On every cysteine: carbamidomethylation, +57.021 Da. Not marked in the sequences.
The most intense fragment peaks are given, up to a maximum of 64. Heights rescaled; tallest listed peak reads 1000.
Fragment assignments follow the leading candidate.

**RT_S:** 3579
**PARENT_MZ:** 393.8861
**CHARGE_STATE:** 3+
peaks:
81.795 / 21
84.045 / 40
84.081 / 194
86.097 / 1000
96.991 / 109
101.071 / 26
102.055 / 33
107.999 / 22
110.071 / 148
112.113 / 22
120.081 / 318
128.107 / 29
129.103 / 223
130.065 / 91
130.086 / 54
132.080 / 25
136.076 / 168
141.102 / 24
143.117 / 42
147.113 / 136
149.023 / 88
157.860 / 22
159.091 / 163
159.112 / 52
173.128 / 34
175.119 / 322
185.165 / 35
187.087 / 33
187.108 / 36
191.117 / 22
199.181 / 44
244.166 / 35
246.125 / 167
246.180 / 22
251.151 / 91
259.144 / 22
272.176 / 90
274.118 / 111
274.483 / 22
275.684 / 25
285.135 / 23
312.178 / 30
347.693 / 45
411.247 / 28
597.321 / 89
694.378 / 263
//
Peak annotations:
ion	m/z
y1+ +R	175.119
y2+ +H	312.178
y3+ +V	411.247
y4+ +W	597.321
y5+ +P	694.378
y5++	347.693
b2+ +VS	187.108
a2+	159.112
SW-CO internal	246.125
SW internal	274.118
immonium L/I	86.097
immonium H	110.071
immonium W	159.091
Peptide matches:
1. VSWLPWVHR (confidence 0.99)
PTMs: none; Chemical formula: C58H82N16O11; Error: +1.3 ppm; Matched intensity: 53%; Backbone bonds with an ion: 6 of 8; Protein: Transmembrane channel-like protein 6 (TMC6, Q7Z403); Position in protein: 708-716; Neutral mass: 1178.636 Da

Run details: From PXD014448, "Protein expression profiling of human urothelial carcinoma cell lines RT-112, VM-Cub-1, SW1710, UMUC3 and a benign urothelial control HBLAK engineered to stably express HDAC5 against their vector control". Species sampled: Homo sapiens. The study examines how stable lentiviral overexpression of HDAC5 changes the proteome of four urothelial carcinoma cell lines (RT112, VM-Cub-1, SW1710, UM-UC-3), each compared with its vector-only control. A benign immortalized urothelial cell line (HBLAK) with vector only was included as a non-cancerous reference. Conditions of this sample: strain: RT-112; material: cultured cells; genotype: empty vector control; health: urothelial carcinoma; medium: DMEM GlutaMAX with 10% fetal calf serum. Digestion: trypsin. Instrument: Q Exactive; fragmentation: HCD.